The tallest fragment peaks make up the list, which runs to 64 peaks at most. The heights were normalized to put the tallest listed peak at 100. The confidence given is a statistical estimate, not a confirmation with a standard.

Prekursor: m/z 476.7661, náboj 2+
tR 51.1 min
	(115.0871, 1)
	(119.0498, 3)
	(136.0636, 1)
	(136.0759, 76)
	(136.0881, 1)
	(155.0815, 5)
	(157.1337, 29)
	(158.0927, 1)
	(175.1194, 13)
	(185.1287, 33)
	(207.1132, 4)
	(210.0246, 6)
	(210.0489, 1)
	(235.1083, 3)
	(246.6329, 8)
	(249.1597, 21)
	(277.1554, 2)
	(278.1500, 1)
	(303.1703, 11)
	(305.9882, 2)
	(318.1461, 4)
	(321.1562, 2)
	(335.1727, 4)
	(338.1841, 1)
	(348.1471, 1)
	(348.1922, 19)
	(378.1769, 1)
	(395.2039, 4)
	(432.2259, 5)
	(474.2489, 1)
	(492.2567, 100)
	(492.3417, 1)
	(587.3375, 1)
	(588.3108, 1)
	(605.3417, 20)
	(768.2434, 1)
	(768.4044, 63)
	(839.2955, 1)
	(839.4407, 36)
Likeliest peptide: IAYIPGYR
Chance of being right: 0.99
PTMs: none
Error: -0.2 ppm
Backbone bonds with an ion: 7 of 7
Protein: Stage V sporulation protein D (Sporulation-specific penicillin-binding protein) (spoVD, Q182Z0)
Protein positions: 501-508
Measured neutral mass: 951.518 Da
Order not shown by the fragments: none
Marked peaks: 136.0759 (imm Y), 155.0815 (internal PG), 157.1337 (a2), 158.0927 (y1-NH3), 175.1194 (y1), 185.1287 (b2), 207.1132 (internal AY-CO), 235.1083 (internal AY), 246.6329 (y4 2+), 249.1597 (internal YI-CO), 277.1554 (internal YI), 318.1461 (internal PGY), 321.1562 (y2-NH3), 338.1841 (y2), 348.1922 (b3), 378.1769 (y3-NH3), 395.2039 (y3), 474.2489 (y4-H2O), 492.2567 (y4), 588.3108 (y5-NH3), 605.3417 (y5), 768.4044 (y6), 839.4407 (y7)

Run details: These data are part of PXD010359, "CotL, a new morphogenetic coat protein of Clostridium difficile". The biological material was derived from Clostridioides difficile 630. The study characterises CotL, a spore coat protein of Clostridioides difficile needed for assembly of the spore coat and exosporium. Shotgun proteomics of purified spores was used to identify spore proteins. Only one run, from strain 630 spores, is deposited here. Sample conditions: strain: 630; material: spores; extract: total spore proteins, urea 8 M. Cleaved with trypsin. Mass spectrometer: Q Exactive HF. Fragmentation method: HCD.